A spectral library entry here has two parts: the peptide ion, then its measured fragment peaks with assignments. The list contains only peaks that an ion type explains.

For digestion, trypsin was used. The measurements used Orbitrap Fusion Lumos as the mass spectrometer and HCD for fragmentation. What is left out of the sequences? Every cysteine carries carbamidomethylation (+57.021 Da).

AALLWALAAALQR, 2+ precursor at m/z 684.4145
m/z 159.092 I 7 <immonium W>
m/z 175.119 I 8 <y1>
m/z 256.167 I 57 <b3>
m/z 341.254 I 7 <a4>
m/z 369.251 I 21 <b4>
m/z 487.302 I 23 <y4>
m/z 555.332 I 10 <b5>
m/z 558.340 I 32 <y5>
m/z 626.372 I 16 <b6>
m/z 629.376 I 49 <y6>
m/z 742.460 I 56 <y7>
m/z 813.497 I 90 <y8>
m/z 999.574 I 100 <y9>
m/z 1112.654 I 15 <y10>
ID confidence: 99%

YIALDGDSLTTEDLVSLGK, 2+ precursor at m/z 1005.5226
m/z 136.076 I 17 <immonium Y>
m/z 157.133 I 10 <internal IA-CO>
m/z 185.129 I 13 <internal IA>
m/z 204.135 I 27 <y2>
m/z 249.161 I 80 <a2>
m/z 277.155 I 79 <b2>
m/z 300.157 I 9 <internal ALD>
m/z 317.218 I 14 <y3>
m/z 348.192 I 100 <b3>
m/z 401.166 I 7 <internal LDGD>
m/z 404.252 I 64 <y4>
m/z 433.281 I 13 <a4>
m/z 461.277 I 14 <b4>
m/z 503.322 I 16 <y5>
m/z 576.305 I 11 <b5>
m/z 616.404 I 15 <y6>
m/z 748.352 I 8 <b7>
m/z 831.927 I 7 <y16²⁺>
m/z 835.386 I 13 <b8>
m/z 860.475 I 18 <y8>
m/z 867.446 I 6 <y17²⁺>
m/z 867.944 I 11 <y17²⁺ iso1>
m/z 961.527 I 28 <y9>
m/z 997.002 I 7 <parent-NH3²⁺>
m/z 1031.498 I 6 <b10-H2O>
m/z 1062.572 I 82 <y10>
m/z 1175.655 I 30 <y11>
m/z 1262.692 I 35 <y12>
m/z 1377.707 I 16 <y13>
m/z 1434.747 I 61 <y14>
m/z 1532.745 I 7 <y15-NH3>
m/z 1549.761 I 70 <y15>
m/z 1662.861 I 20 <y16>
ID confidence: 99%

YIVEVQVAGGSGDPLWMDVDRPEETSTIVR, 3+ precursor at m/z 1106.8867
m/z 229.118 I 10 <internal VE>
m/z 249.160 I 17 <a2>
m/z 277.156 I 20 <b2>
m/z 376.222 I 11 <b3>
m/z 456.245 I 8 <internal VEVQ>
m/z 505.267 I 36 <b4>
m/z 576.342 I 7 <a5>
m/z 604.339 I 20 <b5>
m/z 732.392 I 15 <b6>
m/z 758.881 I 5 <y13²⁺>
m/z 824.405 I 7 <y14²⁺>
m/z 831.468 I 15 <b7>
m/z 902.502 I 10 <b8>
m/z 917.448 I 6 <y15²⁺>
m/z 1022.516 I 100 <y17²⁺>
m/z 1080.025 I 6 <y18²⁺>
m/z 1108.540 I 23 <y19²⁺>
m/z 1152.074 I 18 <y20²⁺>
m/z 1180.572 I 30 <y21²⁺>
m/z 1187.638 I 6 <y10>
m/z 1209.085 I 93 <y22²⁺>
m/z 1244.599 I 98 <y23²⁺>
m/z 1294.126 I 41 <y24²⁺>
m/z 1349.653 I 20 <y25-NH3²⁺>
m/z 1358.159 I 48 <y25²⁺>
m/z 1401.737 I 6 <y12>
m/z 1521.766 I 7 <y28²⁺>
ID confidence: 99%